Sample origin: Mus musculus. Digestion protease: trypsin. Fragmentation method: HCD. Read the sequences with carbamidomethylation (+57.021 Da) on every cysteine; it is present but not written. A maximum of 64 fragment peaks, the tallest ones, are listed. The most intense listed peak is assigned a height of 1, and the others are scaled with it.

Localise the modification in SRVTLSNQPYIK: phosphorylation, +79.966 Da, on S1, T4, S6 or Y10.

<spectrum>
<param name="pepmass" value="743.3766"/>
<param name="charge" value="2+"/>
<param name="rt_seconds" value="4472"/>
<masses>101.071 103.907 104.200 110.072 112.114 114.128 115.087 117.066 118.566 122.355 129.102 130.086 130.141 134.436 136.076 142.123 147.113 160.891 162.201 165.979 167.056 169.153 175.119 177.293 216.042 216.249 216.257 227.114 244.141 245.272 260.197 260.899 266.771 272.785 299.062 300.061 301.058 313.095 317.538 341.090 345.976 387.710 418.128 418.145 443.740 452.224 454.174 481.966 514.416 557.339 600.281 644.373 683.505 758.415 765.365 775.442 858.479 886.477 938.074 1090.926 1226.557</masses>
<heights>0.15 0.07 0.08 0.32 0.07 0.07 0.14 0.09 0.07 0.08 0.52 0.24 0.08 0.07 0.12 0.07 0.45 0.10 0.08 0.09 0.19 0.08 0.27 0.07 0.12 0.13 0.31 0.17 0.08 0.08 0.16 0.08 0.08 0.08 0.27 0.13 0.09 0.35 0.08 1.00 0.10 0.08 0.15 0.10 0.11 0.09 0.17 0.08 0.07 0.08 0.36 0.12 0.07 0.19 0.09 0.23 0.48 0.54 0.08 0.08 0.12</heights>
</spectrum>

Position of the modification: Y10. Written out: SRVTLSNQPY[Phospho]IK. Modification at Y10 explains y4 at 600.281, b7 at 758.415 and b8 at 886.477; modification at S6 does not. What is seen for y4 at 600.281, b7 at 758.415 and b8 at 886.477 fits Y10 and does not fit T4. Judged by y4 at 600.281, b7 at 758.415 and b8 at 886.477, the fit is to Y10 and not to S1.

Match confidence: secure, 99%
Peak annotations:
101.071,Imm-Q
129.102,y1-H2O
130.086,y1-NH3
136.076,Imm-Y
147.113,y1
216.042,Imm-Y(ph)
227.114,b2-NH3
244.141,b2
260.197,y2
443.740,b8^2+
454.174,int(PY[Phospho]I)
557.339,b5
600.281,y4
644.373,b6
758.415,b7
858.479,a8
886.477,b8
1226.557,b10